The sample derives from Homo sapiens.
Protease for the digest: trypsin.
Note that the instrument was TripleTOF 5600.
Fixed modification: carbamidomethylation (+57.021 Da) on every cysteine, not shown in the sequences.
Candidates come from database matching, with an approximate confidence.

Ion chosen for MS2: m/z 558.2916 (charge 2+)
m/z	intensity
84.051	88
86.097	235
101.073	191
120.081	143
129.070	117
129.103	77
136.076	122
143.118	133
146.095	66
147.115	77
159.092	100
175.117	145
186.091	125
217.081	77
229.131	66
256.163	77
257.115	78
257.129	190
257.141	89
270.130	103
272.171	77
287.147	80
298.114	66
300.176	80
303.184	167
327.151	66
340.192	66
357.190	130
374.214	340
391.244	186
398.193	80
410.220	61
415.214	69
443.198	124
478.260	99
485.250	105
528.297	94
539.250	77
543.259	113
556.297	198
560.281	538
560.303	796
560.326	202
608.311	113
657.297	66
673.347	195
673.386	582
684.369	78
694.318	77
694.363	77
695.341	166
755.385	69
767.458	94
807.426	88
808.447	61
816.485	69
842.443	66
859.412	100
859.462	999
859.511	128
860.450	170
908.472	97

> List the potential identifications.
AGQWLWAQR
Probability: 99%

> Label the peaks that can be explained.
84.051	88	?
86.097	235	immonium L/I
101.073	191	a2
120.081	143	?
129.070	117	?
129.103	77	?
136.076	122	?
143.118	133	?
146.095	66	?
147.115	77	?
159.092	100	immonium W
175.117	145	y1
186.091	125	int. GQ
217.081	77	?
229.131	66	a3
256.163	77	?
257.115	78	?
257.129	190	b3
257.141	89	?
270.130	103	?
272.171	77	?
287.147	80	?
298.114	66	?
300.176	80	int. WL
303.184	167	y2
327.151	66	?
340.192	66	?
357.190	130	y3-NH3
374.214	340	y3
391.244	186	?
398.193	80	?
410.220	61	?
415.214	69	a4
443.198	124	b4
478.260	99	?
485.250	105	?
528.297	94	a5
539.250	77	?
543.259	113	y4-NH3
556.297	198	b5
560.281	538	?
560.303	796	y4
560.326	202	?
608.311	113	?
657.297	66	?
673.347	195	?
673.386	582	y5
684.369	78	?
694.318	77	?
694.363	77	?
695.341	166	?
755.385	69	?
767.458	94	?
807.426	88	?
808.447	61	?
816.485	69	?
842.443	66	y6-NH3
859.412	100	?
859.462	999	y6
859.511	128	?
860.450	170	?
908.472	97	?

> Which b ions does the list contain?
b3, b4 and b5.

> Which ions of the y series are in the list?
y1, y2, y3, y4, y5 and y6.

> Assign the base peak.
What appears at m/z 859.462 is y6, namely the last 6 residues (WLWAQR), charge 1+.

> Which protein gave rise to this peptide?
Interferon regulatory factor 3 (IRF3, Q14653), residues 277 to 285.